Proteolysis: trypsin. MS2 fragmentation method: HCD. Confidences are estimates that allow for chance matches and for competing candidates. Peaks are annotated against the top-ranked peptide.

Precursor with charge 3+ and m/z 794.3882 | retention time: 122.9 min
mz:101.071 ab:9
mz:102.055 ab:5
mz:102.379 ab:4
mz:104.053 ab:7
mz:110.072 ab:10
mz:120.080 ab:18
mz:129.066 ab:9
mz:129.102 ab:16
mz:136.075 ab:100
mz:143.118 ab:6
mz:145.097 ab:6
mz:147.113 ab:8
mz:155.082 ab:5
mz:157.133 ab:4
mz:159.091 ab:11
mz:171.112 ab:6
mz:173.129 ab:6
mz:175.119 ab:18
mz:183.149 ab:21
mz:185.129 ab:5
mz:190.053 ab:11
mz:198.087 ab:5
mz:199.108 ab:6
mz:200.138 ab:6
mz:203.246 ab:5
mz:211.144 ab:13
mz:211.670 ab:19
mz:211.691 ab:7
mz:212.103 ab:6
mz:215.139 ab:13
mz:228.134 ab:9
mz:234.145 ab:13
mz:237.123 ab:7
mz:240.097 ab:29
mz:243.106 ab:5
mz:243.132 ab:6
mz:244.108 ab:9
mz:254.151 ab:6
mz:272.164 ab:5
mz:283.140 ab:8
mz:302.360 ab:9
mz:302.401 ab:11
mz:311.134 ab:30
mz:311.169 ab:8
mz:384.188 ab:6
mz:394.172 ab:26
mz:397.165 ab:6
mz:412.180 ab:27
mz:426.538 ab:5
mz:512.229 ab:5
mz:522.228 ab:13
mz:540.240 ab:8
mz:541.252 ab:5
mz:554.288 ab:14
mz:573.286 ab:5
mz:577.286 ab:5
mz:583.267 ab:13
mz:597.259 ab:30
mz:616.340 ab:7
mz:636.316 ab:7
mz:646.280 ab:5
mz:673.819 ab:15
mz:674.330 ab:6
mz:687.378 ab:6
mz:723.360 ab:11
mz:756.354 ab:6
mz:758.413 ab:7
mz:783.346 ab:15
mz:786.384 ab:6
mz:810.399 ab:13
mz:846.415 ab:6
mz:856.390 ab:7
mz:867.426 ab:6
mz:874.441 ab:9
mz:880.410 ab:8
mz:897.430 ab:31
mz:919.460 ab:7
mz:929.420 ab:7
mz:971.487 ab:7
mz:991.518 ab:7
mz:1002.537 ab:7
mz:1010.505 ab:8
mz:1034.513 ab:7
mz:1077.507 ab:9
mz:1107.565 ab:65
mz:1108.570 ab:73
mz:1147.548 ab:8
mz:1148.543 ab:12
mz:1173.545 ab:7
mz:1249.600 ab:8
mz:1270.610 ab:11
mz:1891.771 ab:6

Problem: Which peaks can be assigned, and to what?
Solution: 147.11 = y1, 234.15 = y2, 723.36 = y7, 810.40 = y8, 897.43 = y9, 1107.57 = y11, 554.29 = y11 2+, 240.10 = b2, 311.13 = b3, 412.18 = b4, 540.24 = b5, 597.26 = b6, 783.35 = b7, 129.10 = y1-H2O, 880.41 = y9-NH3, 394.17 = b4-H2O, 522.23 = b5-H2O, 212.10 = a2, 283.14 = a3, 384.19 = a4, 183.15 = int(PL-CO), 200.14 = int(IN-CO), 211.14 = int(PL), 215.14 = int(TI), 228.13 = int(IN), 244.11 = int(GW), 101.07 = imm. Q, 104.05 = imm. M, 136.08 = imm. Y, 159.09 = imm. W, 541.25 = b5 isotope, 1108.57 = y11 isotope

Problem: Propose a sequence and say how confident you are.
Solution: [Gln->pyro-Glu]-QQATQGWINTYPLSSGMSTISK - 99%

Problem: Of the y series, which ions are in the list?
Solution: y1, y2, y7, y8, y9 and y11.

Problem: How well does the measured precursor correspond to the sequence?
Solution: Error +2.5 ppm vs. calculated m/z 794.3862.

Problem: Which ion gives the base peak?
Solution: At m/z 136.075: imm. Y, corresponding to the immonium ion of tyrosine.